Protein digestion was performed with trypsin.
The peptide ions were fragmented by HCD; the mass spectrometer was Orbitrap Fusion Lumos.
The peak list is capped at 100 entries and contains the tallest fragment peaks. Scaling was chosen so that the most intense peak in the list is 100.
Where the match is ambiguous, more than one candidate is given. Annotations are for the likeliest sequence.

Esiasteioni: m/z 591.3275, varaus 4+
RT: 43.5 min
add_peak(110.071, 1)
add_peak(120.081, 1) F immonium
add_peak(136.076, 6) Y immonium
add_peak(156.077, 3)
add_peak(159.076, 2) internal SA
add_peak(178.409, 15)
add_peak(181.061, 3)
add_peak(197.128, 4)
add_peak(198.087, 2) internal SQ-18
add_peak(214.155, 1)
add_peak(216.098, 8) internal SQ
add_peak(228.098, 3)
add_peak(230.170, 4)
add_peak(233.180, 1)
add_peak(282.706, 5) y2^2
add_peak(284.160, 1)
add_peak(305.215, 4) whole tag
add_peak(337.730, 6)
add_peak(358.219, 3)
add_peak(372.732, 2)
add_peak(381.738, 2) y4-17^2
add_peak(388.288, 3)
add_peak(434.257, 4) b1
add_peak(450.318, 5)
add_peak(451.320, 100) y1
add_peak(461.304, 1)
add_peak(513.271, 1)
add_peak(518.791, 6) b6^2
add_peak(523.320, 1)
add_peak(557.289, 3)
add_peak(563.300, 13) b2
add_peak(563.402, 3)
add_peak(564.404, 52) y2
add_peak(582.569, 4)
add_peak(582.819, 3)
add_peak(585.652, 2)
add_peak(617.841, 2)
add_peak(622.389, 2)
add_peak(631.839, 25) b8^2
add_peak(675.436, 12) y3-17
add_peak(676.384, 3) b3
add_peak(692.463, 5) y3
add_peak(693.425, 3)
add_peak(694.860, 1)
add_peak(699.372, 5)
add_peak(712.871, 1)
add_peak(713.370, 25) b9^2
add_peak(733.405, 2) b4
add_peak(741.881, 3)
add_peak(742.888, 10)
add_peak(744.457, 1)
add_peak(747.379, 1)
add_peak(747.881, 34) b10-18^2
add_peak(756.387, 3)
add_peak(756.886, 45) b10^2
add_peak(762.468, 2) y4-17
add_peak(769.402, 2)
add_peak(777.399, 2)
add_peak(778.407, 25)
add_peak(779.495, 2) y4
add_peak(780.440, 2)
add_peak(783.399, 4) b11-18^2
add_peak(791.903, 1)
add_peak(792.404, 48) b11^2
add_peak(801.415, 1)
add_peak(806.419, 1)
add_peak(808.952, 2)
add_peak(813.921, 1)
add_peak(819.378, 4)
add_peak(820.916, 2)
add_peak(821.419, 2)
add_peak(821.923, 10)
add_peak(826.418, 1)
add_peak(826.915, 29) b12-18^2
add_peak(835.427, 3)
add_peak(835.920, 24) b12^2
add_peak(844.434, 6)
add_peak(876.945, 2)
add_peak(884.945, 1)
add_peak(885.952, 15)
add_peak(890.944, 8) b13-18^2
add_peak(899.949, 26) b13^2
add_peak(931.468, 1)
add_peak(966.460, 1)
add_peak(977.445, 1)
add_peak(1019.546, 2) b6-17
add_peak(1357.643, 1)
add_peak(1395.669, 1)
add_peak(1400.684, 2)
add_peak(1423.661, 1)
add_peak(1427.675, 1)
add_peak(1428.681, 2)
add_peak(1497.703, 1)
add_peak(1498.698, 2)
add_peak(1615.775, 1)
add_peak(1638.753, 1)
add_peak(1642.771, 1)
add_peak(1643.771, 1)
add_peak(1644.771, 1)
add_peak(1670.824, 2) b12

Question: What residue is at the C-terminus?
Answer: K, lysine.

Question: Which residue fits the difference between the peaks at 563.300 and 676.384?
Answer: Taking the difference yields 113.084, in agreement with leucine or isoleucine (L/I), residue mass 113.084.

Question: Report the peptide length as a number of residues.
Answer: The peptide has 15 residues.

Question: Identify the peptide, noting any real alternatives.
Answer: (tmtpro)-EELGFRPEYSASQLK(tmtpro), probability 99%

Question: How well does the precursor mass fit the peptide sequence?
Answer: Calculated m/z: 591.3279; error: -0.7 ppm.